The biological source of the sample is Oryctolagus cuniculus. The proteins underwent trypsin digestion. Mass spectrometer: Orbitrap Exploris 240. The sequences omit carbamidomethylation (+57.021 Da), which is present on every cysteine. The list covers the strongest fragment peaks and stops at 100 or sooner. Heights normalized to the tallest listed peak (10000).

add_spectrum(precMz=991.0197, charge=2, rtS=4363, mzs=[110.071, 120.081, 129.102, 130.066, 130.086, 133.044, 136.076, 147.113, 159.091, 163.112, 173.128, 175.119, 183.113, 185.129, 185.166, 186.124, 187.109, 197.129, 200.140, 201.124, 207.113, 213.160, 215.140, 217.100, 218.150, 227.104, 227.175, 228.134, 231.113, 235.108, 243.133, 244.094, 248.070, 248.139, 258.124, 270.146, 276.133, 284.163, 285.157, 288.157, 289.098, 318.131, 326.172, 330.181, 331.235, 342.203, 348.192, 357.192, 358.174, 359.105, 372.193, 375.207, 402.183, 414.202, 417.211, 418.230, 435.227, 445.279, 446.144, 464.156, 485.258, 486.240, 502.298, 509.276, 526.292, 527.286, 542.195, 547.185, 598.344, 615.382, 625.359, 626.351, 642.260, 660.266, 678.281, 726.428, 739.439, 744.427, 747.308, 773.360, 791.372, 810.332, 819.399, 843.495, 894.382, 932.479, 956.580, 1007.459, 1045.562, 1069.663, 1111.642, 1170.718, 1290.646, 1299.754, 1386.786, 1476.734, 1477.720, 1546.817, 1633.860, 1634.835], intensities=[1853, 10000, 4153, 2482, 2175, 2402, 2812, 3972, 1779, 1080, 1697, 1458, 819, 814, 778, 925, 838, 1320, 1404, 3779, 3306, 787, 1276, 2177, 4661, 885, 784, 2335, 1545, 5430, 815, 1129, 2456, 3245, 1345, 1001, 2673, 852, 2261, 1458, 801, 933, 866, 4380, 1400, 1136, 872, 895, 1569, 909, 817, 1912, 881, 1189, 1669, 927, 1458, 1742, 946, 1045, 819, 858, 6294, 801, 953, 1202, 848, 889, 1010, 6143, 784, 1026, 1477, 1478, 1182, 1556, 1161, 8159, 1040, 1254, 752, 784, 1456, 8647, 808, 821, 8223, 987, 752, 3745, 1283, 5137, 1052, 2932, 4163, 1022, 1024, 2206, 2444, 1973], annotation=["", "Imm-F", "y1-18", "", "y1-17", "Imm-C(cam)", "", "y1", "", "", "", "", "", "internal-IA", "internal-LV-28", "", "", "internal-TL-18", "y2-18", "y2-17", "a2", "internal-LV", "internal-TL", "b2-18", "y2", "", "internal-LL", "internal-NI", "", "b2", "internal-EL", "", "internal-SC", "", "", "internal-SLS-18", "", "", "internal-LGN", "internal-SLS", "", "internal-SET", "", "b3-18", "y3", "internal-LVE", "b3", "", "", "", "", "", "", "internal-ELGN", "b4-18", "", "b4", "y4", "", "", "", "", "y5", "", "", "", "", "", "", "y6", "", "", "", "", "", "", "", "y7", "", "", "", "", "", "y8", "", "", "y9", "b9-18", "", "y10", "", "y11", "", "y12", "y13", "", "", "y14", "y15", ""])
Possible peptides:
- FSLSCSETLLVELGNIAK - 99%
PTMs: only the fixed ones
Chemical formula: C87H145N21O29S
Precursor error: +0.5 ppm
Matched intensity: 66%
Measured neutral mass: 1980.025 Da
Residues the ladder does not order: F1-S2